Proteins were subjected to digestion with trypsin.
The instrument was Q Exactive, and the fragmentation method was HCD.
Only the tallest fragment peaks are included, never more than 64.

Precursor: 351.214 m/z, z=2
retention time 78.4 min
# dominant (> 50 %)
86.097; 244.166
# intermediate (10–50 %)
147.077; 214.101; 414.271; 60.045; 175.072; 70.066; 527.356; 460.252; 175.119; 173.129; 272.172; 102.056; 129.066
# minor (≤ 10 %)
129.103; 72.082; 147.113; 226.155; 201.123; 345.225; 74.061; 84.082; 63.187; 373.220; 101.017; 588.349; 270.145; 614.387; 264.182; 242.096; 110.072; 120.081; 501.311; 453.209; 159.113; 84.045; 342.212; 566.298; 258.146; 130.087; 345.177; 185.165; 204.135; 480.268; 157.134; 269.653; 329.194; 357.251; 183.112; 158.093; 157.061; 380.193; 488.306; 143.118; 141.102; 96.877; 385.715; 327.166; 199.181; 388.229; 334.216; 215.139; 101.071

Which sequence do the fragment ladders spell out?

The precursor ion at m/z 351.214 carries charge 2+, so its neutral mass is 700.413 Da.

The y-ion series, read from the C-terminus, with a start of 19.018 (water plus a proton):
y1 147.113: +128.095 = K
y2 244.166: +97.053 = P
y3 357.251: +113.085 = L/I
y4 414.271: +57.020 = G
y5 527.356: +113.085 = L/I
y6 614.387: +87.031 = S
Intact peptide (MH+) less the final y ion: 87.03 = S

b ions read from the N-terminal end; the starting point is a proton (1.007):
b2 175.072: +174.065 = perhaps S + S
b4 345.177: +170.105 = tentatively A + V, or G + L/I, order unknown
Spacing between the final b ion and MH+ minus water: 338.23 = a gap of unknown composition

matched_peptide = SSLGIPK; calculated_mass = 700.412 Da. The masses do not tell L from I, so that choice is not read from the ladders.

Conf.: very strong
Assigned peaks:
m/z 60.045: a1
m/z 70.066: immonium P
m/z 84.082: immonium K-17
m/z 86.097: immonium L/I
m/z 129.103: y1-18
m/z 130.087: y1-17
m/z 147.077: a2
m/z 147.113: y1
m/z 157.061: b2-18
m/z 173.129: SL-28 internal
m/z 175.072: b2
m/z 183.112: SL-18 internal
m/z 201.123: SL internal
m/z 226.155: y2-18
m/z 244.166: y2
m/z 258.146: SLG internal
m/z 264.182: y5^2+
m/z 270.145: b3-18
m/z 327.166: b4-18
m/z 342.212: precursor-18^2+
m/z 345.177: b4
m/z 357.251: y3
m/z 414.271: y4
m/z 527.356: y5
m/z 614.387: y6